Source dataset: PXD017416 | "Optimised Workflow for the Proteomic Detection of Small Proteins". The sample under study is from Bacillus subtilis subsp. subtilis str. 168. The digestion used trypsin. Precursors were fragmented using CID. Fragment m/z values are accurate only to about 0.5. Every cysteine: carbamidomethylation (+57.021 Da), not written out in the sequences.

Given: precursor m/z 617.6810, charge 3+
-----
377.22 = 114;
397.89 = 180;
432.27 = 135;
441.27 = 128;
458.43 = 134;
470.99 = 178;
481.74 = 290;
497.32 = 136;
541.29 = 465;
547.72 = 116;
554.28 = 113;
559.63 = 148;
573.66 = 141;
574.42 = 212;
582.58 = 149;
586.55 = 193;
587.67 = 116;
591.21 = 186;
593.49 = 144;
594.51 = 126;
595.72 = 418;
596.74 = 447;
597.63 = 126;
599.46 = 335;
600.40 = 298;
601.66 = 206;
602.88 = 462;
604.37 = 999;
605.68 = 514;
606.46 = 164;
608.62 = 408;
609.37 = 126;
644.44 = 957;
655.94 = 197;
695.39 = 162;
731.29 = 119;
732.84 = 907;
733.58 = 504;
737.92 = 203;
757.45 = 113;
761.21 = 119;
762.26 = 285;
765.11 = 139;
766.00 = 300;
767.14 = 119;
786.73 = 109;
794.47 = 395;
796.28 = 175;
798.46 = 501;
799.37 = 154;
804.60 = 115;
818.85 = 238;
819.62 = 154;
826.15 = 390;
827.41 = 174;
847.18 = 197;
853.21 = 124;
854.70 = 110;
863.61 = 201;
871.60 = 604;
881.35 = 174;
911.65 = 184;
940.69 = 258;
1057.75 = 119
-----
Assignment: [Carbamyl]-KGVNVPGVSVNLPGITEK, tentative; else K[Carbamyl]GVNVPGVSVNLPGITEK, speculative
Peak assignments for the first candidate: 377.22 = y3, 397.89 = b8++, 441.27 = b9++, 541.29 = b5, 604.37 = b12++, 644.44 = y6, 655.94 = y13++, 695.39 = b7, 737.92 = b15++, 757.45 = y7, 794.47 = b8, 853.21 = b17++, 871.60 = y8, 1057.75 = y10